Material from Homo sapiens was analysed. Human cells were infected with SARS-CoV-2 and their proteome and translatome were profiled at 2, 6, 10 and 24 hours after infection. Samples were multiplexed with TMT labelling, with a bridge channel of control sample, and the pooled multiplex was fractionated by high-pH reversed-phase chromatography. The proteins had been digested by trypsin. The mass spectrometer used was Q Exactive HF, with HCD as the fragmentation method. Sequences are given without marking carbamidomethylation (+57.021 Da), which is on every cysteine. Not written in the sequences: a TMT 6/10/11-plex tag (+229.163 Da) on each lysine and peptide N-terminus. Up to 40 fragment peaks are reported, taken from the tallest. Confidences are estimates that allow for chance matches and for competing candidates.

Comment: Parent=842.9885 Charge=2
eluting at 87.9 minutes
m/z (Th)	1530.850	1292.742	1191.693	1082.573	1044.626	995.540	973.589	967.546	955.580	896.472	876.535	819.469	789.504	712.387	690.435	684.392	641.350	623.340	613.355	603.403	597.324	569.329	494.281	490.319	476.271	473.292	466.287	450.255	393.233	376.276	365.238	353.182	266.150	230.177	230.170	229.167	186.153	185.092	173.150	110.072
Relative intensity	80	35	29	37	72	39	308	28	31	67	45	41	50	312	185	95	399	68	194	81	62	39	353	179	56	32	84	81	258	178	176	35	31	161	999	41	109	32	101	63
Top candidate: YTFAPSVSLNK
Probability correct: 99%
Calculated mass: 1683.9602 Da
Cleavages seen: 10 of 10
Interpreted peaks:
tag ion: 230.17
b3: 641.35
b2: 494.28
b4: 712.39
y7: 973.59
b1: 393.23
a3: 613.36
y4: 690.44
y2: 490.32
y1: 376.28
a1: 365.24
a4: 684.39
a2: 466.29
y3: 603.40
y8: 1044.63
b3-18: 623.34
b6: 896.47
b2-18: 476.27
y5: 789.50
y6: 876.54
b7: 995.54
b8: 1082.57
y10: 1292.74
y2-17: 473.29
int. PS: 185.09
y7-18: 955.58
y9: 1191.69
a7: 967.55